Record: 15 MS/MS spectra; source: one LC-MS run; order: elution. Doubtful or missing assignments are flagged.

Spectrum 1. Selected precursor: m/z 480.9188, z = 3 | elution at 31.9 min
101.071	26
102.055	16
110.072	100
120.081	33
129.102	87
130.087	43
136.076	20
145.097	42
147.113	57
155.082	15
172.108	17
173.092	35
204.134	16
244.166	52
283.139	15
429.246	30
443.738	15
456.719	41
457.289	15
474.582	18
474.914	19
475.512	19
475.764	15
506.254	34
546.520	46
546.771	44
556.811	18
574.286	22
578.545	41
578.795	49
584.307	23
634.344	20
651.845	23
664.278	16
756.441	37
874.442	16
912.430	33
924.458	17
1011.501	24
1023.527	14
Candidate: HSARFSPEVPGQK isolated at M+1
Assignment confidence: 65%
Annotated peaks: 110.07: Imm-H | 129.10: y1-H2O | 147.11: y1 | 130.09: y1-NH3 | 456.72: b8^2+ | 506.25: b9^2+ | 120.08: Imm-F | 912.43: b8 | 429.25: y4 | 101.07: Imm-Q | 1011.50: b9 | 651.85: y12^2+ | 574.29: b11-H2O^2+ | 474.91: p-NH3^3+ | 474.58: p-H2O^3+ | 102.06: Imm-E | 283.14: PGQ internal

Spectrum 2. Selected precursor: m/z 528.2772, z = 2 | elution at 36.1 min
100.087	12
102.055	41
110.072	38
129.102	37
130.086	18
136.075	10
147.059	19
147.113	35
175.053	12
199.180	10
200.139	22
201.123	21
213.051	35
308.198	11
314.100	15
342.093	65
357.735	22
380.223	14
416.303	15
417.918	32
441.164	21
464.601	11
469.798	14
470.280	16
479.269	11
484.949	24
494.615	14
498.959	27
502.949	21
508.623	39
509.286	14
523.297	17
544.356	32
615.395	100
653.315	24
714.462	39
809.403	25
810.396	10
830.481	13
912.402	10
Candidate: D(-h2o)DEVAQLRK
Assignment confidence: 45%
Lower-ranked matches: DD(-h2o)EVAQLRK (45%)
The peaks do not settle the modification site.
Annotated peaks, assuming the first: 615.40: y5 | 342.09: b3 | 102.06: Imm-E | 714.46: y6 | 129.10: y1-H2O | 213.05: b2 | 147.11: y1 | 544.36: y4 | 357.74: y6^2+ | 441.16: b4 | 130.09: y1-NH3 | 314.10: a3 | 416.30: y3 | 308.20: y5^2+

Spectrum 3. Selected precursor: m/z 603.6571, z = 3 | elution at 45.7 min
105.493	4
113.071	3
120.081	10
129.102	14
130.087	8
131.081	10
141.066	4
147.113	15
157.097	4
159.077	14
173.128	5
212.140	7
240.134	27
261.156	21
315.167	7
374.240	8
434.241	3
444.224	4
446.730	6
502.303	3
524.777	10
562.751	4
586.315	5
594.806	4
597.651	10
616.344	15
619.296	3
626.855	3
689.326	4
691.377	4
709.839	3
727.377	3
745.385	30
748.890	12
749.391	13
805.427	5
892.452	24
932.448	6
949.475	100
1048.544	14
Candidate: QALN(deam)EIETRHNEIIK
Assignment confidence: 90%
Annotated peaks: 147.11: y1 | 129.10: y1-H2O | 749.39: y12^2+ isotope | 748.89: y12^2+ | 597.65: p-H2O^3+ | 130.09: y1-NH3 | 805.43: y13^2+ | 691.38: y11^2+ | 626.86: y10^2+ | 709.84: b12-H2O^2+

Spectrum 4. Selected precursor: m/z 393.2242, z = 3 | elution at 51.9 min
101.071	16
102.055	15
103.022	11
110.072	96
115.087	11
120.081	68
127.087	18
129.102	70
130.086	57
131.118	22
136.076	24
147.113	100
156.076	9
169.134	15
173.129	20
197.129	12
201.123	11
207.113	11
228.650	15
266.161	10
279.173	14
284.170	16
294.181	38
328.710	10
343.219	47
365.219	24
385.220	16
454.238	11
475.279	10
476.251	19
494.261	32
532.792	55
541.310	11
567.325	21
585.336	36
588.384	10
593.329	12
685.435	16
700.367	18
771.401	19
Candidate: LDRVTVEAFK
Assignment confidence: 99%
Annotated peaks: 147.11: y1 | 129.10: y1-H2O | 120.08: Imm-F | 130.09: y1-NH3 | 532.79: y9^2+ | 294.18: y2 | 585.34: b5 | 494.26: y4 | 365.22: y3 | 567.33: b5-H2O | 476.25: y4-H2O | 385.22: b3 | 102.06: Imm-E | 593.33: y5 | 201.12: a2 | 475.28: y8^2+

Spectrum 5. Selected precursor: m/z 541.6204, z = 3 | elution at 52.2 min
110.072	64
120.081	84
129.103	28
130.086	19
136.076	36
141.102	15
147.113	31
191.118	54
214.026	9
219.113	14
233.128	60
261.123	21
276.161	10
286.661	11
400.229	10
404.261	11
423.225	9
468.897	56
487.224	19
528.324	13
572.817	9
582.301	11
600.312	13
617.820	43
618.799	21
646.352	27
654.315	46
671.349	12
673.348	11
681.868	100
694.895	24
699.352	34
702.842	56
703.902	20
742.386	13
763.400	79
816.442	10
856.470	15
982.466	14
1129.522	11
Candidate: PYAFTARPWETRK
Assignment confidence: 99%
Annotated peaks: 681.87: y11^2+ | 120.08: Imm-F | 763.40: y12^2+ | 233.13: a2 | 191.12: AF-CO internal | 136.08: Imm-Y | 147.11: y1 | 129.10: y1-H2O | 646.35: y10^2+ | 261.12: b2 | 130.09: y1-NH3 | 219.11: AF internal | 673.35: y11-NH3^2+ | 404.26: y3 | 816.44: y6 | 572.82: y9^2+

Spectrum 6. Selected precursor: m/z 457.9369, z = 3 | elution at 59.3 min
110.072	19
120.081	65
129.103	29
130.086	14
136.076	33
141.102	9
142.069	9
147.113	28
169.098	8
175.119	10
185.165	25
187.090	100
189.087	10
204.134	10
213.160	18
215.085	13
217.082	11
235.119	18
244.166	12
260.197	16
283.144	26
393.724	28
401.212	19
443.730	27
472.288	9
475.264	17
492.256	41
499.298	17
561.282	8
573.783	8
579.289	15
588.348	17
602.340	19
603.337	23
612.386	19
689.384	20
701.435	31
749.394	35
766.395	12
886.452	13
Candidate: GRIATLASGLEVGK
Assignment confidence: 90%
Annotated peaks: 129.10: y1-H2O | 147.11: y1 | 689.38: y7 | 612.39: b6 | 499.30: b5 | 130.09: y1-NH3 | 204.13: y2

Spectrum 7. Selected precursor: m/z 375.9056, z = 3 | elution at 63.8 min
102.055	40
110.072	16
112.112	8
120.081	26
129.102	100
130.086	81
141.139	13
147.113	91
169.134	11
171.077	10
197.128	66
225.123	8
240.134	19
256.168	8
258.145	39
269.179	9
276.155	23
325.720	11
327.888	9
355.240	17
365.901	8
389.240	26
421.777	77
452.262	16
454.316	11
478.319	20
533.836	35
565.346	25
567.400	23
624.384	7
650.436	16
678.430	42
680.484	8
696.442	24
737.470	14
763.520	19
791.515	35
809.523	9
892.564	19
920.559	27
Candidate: ST(-h2o)LARLILEK
Assignment confidence: 55%
Lower-ranked matches: S(-h2o)TLARLILEK (30%)
The peaks do not settle the modification site.
Annotated peaks, assuming the first: 129.10: y1-H2O | 147.11: y1 | 130.09: y1-NH3 | 421.78: y7^2+ | 102.06: Imm-E | 258.15: y2-H2O | 389.24: y3 | 276.16: y2 | 478.32: y8^2+ | 737.47: b7 | 454.32: LARL internal | 171.08: b2 | 256.17: a3 | 624.38: b6

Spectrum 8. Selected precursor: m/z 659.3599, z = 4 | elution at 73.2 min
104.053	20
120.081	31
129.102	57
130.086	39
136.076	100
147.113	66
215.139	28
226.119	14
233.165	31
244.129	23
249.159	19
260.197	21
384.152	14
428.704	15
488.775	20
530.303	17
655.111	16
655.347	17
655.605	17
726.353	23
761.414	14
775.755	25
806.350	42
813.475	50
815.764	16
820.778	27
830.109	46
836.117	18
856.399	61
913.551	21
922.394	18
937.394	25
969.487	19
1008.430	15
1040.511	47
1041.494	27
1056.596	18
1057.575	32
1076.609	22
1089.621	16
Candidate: no confident match

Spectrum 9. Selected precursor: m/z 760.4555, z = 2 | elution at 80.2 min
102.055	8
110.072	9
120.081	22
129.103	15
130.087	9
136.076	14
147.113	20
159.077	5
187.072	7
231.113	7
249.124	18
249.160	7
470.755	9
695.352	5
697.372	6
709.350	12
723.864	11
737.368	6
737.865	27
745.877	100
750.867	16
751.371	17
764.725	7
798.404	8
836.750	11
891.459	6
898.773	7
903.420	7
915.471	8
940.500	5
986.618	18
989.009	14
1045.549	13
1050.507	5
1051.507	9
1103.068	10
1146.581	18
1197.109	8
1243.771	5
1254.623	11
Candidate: LYSAVPGRLFVAVK
Assignment confidence: 60%
Annotated peaks: 120.08: Imm-F | 147.11: y1 | 986.62: y9 | 129.10: y1-H2O | 136.08: Imm-Y | 130.09: y1-NH3 | 249.16: a2 | 1243.77: y12

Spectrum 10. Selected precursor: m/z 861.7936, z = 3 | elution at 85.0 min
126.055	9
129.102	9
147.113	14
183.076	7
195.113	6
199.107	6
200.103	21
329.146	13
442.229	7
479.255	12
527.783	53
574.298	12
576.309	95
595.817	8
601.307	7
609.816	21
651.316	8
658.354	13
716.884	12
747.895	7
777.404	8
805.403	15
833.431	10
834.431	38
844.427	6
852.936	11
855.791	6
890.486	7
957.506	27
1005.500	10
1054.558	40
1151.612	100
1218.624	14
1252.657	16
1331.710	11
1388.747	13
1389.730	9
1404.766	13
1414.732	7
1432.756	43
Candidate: AQEILARD(-h2o)GPNALTPPPTTPEWVK
Assignment confidence: 80%
Annotated peaks: 1151.61: y10 | 576.31: y10^2+ | 527.78: y9^2+ | 1432.76: b14 | 1054.56: y9 | 957.51: y8 | 609.82: b12^2+ | 200.10: b2 | 1252.66: y11 | 1218.62: b12 | 147.11: y1 | 1404.77: a14 | 329.15: b3 | 658.35: y5 | 479.26: y8^2+ | 574.30: b11^2+ | 716.88: b14^2+ | 1331.71: b13 | 129.10: y1-H2O | 183.08: b2-NH3 | 601.31: b12-NH3^2+ | 442.23: b4 | 199.11: TP internal | 195.11: PP internal | 855.79: p-H2O^3+

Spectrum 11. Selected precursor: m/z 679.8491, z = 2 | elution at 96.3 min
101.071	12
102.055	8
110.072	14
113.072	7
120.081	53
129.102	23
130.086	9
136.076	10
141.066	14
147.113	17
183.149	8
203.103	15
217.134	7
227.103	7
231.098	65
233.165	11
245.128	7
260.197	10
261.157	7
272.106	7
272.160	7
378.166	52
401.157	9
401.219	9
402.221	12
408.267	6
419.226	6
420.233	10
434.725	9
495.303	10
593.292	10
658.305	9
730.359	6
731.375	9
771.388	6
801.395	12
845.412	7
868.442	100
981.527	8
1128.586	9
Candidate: TEFIPLLDGD(-h2o)EK
Assignment confidence: 40%
Lower-ranked matches: TEFIPLLD(-h2o)GDEK (40%); TEFIPLLDGDE(-h2o)K (10%)
The peaks do not settle the modification site.
Annotated peaks, assuming the first: 868.44: y8 | 231.10: b2 | 120.08: Imm-F | 378.17: b3 | 129.10: y1-H2O | 147.11: y1 | 203.10: a2 | 593.29: PLLDGD(-h2o) internal | 434.73: y8^2+ | 1128.59: y10 | 130.09: y1-NH3 | 658.31: y6 | 102.06: Imm-E | 981.53: y9 | 771.39: y7

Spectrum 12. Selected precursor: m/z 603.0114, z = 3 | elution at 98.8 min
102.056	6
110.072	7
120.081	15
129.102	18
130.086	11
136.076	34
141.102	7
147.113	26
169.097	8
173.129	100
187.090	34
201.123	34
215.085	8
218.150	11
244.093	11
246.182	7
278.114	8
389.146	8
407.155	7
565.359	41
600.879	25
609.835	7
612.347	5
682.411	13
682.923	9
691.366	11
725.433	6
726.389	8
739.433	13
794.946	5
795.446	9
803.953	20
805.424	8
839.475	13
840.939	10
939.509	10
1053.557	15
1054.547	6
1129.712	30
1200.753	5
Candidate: SLENYAPLSRIGLFVK
Assignment confidence: 90%
Annotated peaks: 173.13: a2 | 565.36: y10^2+ | 201.12: b2 | 136.08: Imm-Y | 1129.71: y10 | 147.11: y1 | 600.88: y11^2+ | 803.95: y14^2+ | 129.10: y1-H2O | 120.08: Imm-F | 739.43: y13^2+ | 682.41: y12^2+ | 244.09: EN internal | 130.09: y1-NH3 | 795.45: y14-NH3^2+ | 169.10: AP internal | 278.11: NY internal | 389.15: ENY-H2O internal | 141.10: AP-CO internal | 246.18: y2 | 407.16: ENY internal | 102.06: Imm-E | 1200.75: y11 | 794.95: y14-H2O^2+

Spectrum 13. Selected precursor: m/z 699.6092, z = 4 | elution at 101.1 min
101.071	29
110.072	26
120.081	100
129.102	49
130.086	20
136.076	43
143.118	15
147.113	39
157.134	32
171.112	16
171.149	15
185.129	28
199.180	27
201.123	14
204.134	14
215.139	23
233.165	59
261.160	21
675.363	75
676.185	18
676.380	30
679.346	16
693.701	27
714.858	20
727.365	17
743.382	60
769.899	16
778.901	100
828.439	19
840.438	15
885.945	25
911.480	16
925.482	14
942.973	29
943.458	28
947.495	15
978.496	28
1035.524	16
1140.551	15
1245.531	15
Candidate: ALINADELANDVAGAEALLD(-h2o)RHQEHK
Assignment confidence: 25%
Lower-ranked matches: ALINADELANDVAGAEALLDRHQE(-h2o)HK (5%); ALINADELANDVAGAE(-h2o)ALLDRHQEHK (5%)
The peaks do not settle the modification site.
Annotated peaks, assuming the first: 778.90: y14^2+ | 743.38: y13^2+ | 129.10: y1-H2O | 147.11: y1 | 157.13: a2 | 942.97: y17^2+ | 101.07: Imm-Q | 185.13: b2 | 978.50: y18^2+ | 110.07: Imm-H | 885.95: y16^2+ | 130.09: y1-NH3 | 714.86: y12^2+ | 828.44: y15^2+ | 727.37: b7 | 911.48: b9 | 679.35: y11^2+ | 769.90: y14-H2O^2+ | 171.11: VA internal | 1140.55: b11 | 840.44: b8 | 143.12: VA-CO internal

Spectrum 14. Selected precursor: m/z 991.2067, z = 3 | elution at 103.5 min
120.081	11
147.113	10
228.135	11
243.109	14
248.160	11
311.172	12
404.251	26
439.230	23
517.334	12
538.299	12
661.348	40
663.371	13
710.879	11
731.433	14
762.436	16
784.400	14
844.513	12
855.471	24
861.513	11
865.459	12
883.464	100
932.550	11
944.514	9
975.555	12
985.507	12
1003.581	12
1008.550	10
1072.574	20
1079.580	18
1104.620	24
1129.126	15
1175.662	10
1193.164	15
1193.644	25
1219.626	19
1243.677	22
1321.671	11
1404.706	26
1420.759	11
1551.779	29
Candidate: GSLNLTQLQQASRGVNQATAAVVASTISGK isolated at M+1
Assignment confidence: 95%
Annotated peaks: 404.25: y4 | 1104.62: y12 | 1243.68: y25^2+ | 1072.57: y22^2+ | 762.44: y8 | 1129.13: y23^2+ | 1193.16: y24^2+ | 663.37: y7 | 1003.58: y11 | 861.51: y9 | 932.55: y10 | 1175.66: y13 | 147.11: y1 | 1008.55: y21^2+ | 944.51: y20^2+

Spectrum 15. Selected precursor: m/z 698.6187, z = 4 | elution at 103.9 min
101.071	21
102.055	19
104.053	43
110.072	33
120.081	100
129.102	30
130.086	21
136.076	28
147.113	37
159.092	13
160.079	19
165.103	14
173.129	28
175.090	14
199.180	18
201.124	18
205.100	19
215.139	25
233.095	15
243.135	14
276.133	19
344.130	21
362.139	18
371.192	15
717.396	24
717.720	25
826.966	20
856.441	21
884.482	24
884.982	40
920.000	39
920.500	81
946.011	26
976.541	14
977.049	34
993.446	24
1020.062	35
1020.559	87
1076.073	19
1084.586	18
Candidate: MTELFQSLADLNNVRFSAYRTAIK isolated at M+3
Assignment confidence: 70%
Lower-ranked matches: MTELFQ(deam)SLADLNNVRFSAYRTAIK isolated at M+2 (20%)
The 1 Da shift has two readings: isotope or deamidation.
Annotated peaks, assuming the first: 120.08: Imm-F | 1020.56: y18^2+ isotope | 920.50: y16^2+ isotope | 104.05: Imm-M | 884.98: y15^2+ isotope | 920.00: y16^2+ | 147.11: y1 | 1020.06: y18^2+ | 977.05: y17^2+ isotope | 129.10: y1-H2O | 136.08: Imm-Y | 884.48: y15^2+ | 101.07: Imm-Q | 130.09: y1-NH3 | 344.13: b3-H2O | 826.97: y14^2+ | 102.06: Imm-E | 205.10: a2 | 362.14: b3 | 233.10: b2 | 976.54: y17^2+

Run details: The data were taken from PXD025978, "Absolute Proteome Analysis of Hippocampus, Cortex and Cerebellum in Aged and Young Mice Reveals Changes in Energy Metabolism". Taxonomy: Mus musculus. Conditions of this sample: strain: C57BL/10J; extract: SDS lysate, MED FASP LysC and trypsin digest. Protease: trypsin. Spectra were recorded on Q Exactive HF using HCD fragmentation.